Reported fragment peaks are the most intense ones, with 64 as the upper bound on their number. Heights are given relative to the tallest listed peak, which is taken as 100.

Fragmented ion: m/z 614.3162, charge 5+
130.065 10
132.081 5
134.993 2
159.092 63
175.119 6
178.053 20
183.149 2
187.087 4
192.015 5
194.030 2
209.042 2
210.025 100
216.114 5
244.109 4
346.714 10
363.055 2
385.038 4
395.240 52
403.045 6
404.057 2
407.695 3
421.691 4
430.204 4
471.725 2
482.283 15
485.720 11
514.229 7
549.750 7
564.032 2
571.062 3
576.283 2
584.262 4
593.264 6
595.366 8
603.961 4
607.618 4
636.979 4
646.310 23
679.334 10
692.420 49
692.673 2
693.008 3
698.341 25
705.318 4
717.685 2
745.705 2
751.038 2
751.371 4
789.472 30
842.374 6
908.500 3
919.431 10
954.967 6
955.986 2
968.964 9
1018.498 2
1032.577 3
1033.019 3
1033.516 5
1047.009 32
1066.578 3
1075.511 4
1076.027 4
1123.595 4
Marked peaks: y1 = 175.12; y4 = 482.28; y5 = 595.37; y6 = 692.42; y6++ = 346.71; y7 = 789.47; y7++ = 395.24; y9 = 1032.58; b7 = 705.32; b8 = 842.37; b8++ = 421.69; b9++ = 485.72; b10++ = 514.23; b11++ = 549.75; b12++ = 593.26; b18++ = 919.43; b19++ = 968.96; b19+++ = 646.31; b20++ = 1018.50; b20+++ = 679.33; b21++ = 1047.01; b21+++ = 698.34; b12-H2O++ = 584.26; GW-CO internal = 216.11; GW internal = 244.11; W immonium = 159.09
Peptide candidates:
* RSAESSSHQGASPPRSSQVVGWPPIGLHR (99%)
PTMs: none; Formula: C131H207N45O41; Monoisotopic mass: 3066.5496 Da; Error: -1.6 ppm; Explained intensity: 62%; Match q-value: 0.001; Observed mass: 3066.545 Da

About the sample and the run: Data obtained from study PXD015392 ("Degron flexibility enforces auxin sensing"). Source species: Arabidopsis thaliana. Proteins were subjected to digestion with trypsin. Measurements were performed with Q Exactive Plus as the instrument.